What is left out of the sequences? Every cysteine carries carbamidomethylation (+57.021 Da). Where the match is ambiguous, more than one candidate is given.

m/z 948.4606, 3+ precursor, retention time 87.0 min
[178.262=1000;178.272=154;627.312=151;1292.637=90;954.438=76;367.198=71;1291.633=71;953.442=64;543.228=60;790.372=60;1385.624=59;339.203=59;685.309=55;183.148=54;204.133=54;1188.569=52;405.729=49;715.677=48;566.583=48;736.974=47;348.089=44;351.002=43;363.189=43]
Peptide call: IGNVEYFGLGNSPGFPLQYYPYYGK [90%]
Mods: none | Calculated mass: 2842.3643 Da | Precursor error: -1.5 ppm | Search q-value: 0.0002 | Order not fixed by the main ion series: I1-F15, P16-Q18, P21-Y22, G24-K25
Explained peaks:
* 204.133 = y2
* 367.198 = y3
* 627.312 = y5
* 790.372 = y6
* 953.442 = y7
* 954.438 = y7 M+1
* 1291.633 = y10
* 1292.637 = y10 M+1

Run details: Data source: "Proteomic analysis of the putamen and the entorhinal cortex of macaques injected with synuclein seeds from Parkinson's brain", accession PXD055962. Recorded for this sample: organism: Papio (baboon). Proteins were digested with trypsin. How were the spectra acquired? On Orbitrap Fusion Lumos, using HCD.